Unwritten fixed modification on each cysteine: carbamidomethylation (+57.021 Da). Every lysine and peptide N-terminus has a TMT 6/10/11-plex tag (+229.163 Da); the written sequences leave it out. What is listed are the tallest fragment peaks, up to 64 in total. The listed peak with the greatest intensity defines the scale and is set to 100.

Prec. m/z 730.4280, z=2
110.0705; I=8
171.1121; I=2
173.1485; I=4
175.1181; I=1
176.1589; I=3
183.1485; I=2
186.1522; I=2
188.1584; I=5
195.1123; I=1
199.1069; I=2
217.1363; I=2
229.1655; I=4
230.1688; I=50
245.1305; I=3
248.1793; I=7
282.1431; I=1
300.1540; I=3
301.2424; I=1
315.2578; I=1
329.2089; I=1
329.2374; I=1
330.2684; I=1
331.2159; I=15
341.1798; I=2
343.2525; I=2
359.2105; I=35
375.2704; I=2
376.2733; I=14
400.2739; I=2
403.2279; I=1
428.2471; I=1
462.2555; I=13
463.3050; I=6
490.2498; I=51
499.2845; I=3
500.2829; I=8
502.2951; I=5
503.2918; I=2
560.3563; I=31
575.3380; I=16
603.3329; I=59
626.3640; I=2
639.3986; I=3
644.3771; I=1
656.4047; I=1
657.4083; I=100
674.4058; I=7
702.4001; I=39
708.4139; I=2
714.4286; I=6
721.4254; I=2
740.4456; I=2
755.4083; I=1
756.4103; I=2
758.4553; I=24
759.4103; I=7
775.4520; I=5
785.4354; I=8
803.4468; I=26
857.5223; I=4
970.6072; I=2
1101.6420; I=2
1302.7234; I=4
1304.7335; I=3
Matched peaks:
  376.2733 y1
  463.3050 y2
  560.3563 y3
  657.4083 y4
  329.2089 y4++
  758.4553 y5
  857.5223 y6
  970.6072 y7
  1101.6420 y8
  359.2105 b1
  490.2498 b2
  603.3329 b3
  702.4001 b4
  803.4468 b5
  639.3986 y4-H2O
  740.4456 y5-H2O
  785.4354 b5-H2O
  331.2159 a1
  462.2555 a2
  575.3380 a3
  674.4058 a4
  775.4520 a5
  721.4254 precursor-H2O++
  171.1121 internal-TP-CO
  195.1123 internal-PP
  199.1069 internal-TP
  217.1363 internal-ML-CO
  245.1305 internal-ML
  282.1431 internal-PPS
  230.1688 tag ion
Candidate: EMLVTPPSK
Assignment confidence: confident, 99%
Chemical formula: C60[13C]8H116N12[15N]2O18S
Calculated monoisotopic mass: 1458.8522 Da
Share of listed intensity explained: 84%
Backbone bonds with an ion: 8 of 8
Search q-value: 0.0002
Measured neutral mass: 1458.841 Da
Order taken from the database: none

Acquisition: Protease: trypsin. Fragmentation type: HCD.